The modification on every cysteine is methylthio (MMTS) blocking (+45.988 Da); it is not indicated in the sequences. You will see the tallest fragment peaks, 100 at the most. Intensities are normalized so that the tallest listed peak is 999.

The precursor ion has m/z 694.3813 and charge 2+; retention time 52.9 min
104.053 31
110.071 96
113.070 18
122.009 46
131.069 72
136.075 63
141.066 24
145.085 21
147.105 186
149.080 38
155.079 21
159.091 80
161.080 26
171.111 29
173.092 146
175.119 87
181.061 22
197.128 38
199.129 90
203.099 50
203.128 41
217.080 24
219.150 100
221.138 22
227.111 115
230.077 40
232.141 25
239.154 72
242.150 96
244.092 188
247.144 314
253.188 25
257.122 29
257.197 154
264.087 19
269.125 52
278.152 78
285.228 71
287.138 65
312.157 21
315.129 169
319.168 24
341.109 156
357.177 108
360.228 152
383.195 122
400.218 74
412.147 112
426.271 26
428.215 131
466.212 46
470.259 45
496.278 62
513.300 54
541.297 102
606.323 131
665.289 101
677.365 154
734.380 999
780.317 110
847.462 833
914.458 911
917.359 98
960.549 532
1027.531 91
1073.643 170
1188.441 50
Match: ADGALLLGASSLSGR (confidence 99%)
Modifications: none
Explained intensity: 47%
Backbone bonds with an ion: 10 of 14
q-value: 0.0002
Precursor neutral mass: 1386.748 Da
Order taken from the database: A1-G3, S10-L12
Peak annotations: y(1) = 175.119, y(2) = 232.141, y(3) = 319.168, y(6) = 606.323, y(7) = 677.365, y(8) = 734.380, y(9) = 847.462, y(10) = 960.549, y(11) = 1073.643, b(3) = 244.092, b(4) = 315.129, b(5) = 428.215, b(6) = 541.297, a(5) = 400.218, a(6) = 513.300, internal LG = 171.111, internal GAL = 242.150, internal DGAL = 357.177

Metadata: The sample comes from Acipenser baerii. Digestion enzyme: trypsin. The spectra were recorded on Orbitrap Exploris 480.